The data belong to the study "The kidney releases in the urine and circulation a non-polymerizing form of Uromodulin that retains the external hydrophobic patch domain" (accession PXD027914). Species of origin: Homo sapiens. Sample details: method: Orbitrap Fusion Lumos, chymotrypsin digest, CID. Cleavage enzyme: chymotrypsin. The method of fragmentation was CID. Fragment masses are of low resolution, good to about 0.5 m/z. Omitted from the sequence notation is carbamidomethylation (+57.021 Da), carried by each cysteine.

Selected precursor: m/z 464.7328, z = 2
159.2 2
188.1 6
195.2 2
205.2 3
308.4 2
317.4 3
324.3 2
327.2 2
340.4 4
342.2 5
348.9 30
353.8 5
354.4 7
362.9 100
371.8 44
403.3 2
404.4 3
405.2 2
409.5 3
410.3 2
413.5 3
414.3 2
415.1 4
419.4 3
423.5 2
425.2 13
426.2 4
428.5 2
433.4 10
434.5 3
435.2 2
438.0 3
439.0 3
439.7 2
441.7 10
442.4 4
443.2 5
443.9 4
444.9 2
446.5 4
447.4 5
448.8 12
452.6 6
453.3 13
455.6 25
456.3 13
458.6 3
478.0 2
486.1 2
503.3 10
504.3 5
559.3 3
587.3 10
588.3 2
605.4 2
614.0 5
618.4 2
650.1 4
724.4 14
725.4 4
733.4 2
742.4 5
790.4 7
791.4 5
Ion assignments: y1 +W at 205.2, y2 +H at 342.2, b5 at 587.3, b6 +H at 724.4, b6^2+ at 362.9, precursor-18^2+ at 455.6, immonium W at 159.2, b5 isotope at 588.3, b6 isotope at 725.4
Interpretation: RKACAHW
Match probability: 75%
Measured neutral mass: 927.451 Da